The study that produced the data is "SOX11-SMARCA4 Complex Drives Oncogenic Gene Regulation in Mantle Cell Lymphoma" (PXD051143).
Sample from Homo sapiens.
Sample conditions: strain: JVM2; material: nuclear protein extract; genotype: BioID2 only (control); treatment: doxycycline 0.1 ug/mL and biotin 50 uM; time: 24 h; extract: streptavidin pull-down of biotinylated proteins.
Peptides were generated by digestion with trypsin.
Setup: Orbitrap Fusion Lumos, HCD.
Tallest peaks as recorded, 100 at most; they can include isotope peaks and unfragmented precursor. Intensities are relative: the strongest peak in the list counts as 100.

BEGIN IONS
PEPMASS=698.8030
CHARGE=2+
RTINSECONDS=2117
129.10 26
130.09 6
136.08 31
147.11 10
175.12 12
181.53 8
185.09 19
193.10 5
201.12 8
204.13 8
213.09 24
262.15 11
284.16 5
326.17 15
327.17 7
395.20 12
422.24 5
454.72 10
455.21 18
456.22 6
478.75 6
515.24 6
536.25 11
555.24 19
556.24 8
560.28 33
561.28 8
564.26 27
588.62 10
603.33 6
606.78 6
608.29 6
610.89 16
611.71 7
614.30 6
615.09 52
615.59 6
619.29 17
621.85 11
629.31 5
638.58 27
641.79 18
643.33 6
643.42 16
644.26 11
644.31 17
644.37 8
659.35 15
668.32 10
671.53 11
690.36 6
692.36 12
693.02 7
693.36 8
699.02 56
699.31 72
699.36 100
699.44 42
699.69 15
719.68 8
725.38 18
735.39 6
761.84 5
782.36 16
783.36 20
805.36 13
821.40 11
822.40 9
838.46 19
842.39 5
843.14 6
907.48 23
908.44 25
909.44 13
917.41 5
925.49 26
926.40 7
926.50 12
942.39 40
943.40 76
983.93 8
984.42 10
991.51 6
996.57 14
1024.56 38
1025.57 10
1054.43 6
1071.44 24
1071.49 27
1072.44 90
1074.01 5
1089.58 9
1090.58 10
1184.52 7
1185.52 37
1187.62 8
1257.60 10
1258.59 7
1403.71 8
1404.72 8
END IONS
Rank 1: DPLEC[Carbamidomethyl]NIC[Carbamidomethyl]GYR (prob. 0.99)
Elemental formula: C57H89N17O20S2 | Calculated mass: 1395.5911 Da | Precursor mass error: +0.2 ppm | Explained intensity: 16% | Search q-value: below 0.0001 | Protein: Zinc finger protein Helios (IKZF2, Q9UKS7) | Species: Homo sapiens | Observed mass: 1395.591 Da
Annotated peaks: y1 = 175.12, y3 = 395.20, y4 = 555.24, y5 = 668.32, y6 = 782.36, y7 = 942.39, y8 = 1071.44, y9 = 1184.52, b2 = 213.09, b3 = 326.17, b4 = 455.21, a2 = 185.09, imm Y = 136.08, b3 M+1 = 327.17, b4 M+1 = 456.22, y4 M+1 = 556.24